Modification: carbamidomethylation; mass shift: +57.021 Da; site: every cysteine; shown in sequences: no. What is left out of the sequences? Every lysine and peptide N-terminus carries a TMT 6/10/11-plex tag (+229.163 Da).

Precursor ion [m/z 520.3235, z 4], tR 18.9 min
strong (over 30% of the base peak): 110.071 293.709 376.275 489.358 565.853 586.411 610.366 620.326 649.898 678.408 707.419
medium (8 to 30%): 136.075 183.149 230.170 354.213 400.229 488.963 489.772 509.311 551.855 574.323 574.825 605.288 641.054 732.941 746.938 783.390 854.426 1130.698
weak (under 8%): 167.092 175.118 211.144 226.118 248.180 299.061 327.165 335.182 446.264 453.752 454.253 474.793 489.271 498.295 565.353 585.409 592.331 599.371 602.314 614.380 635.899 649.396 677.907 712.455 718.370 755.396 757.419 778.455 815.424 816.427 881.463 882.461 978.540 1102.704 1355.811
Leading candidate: IKEMGLPAGHPLK, probability 99%
Modifications: only the fixed ones; Calculated monoisotopic mass: 2077.2690 Da; Share of listed intensity explained: 55%; Backbone bonds with an ion: 8 of 12; Observed mass: 2077.265 Da; Order taken from the database: I1-G5
Matched peaks: {"110.07": "imm(H)", "183.15": "int(LP-CO)", "211.14": "int(LP)", "226.12": "int(PAG)", "230.17": "intact tag", "293.71": "y3²⁺", "376.28": "y1", "474.79": "y7²⁺", "489.36": "y2", "498.30": "b10³⁺", "509.31": "b5²⁺", "565.85": "b6²⁺", "586.41": "y3", "614.38": "b7²⁺", "649.90": "b8²⁺", "678.41": "b9²⁺", "746.94": "b10²⁺", "1102.70": "a6", "1130.70": "b6", "1355.81": "b9"}

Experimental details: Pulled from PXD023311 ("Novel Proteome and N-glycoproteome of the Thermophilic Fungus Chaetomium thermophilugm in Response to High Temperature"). The material is from Thermochaetoides thermophila. Experimental condition: strain: CGMCC 3.17990; material: mycelium; medium: CCM medium; time: 3 days growth; temperature: 30, 50 and 55 °C mixed in one TMT set; fraction: 5. The protein sample was treated with trypsin for digestion. Mass spectrometer: Q Exactive Plus. Fragmentation method: HCD.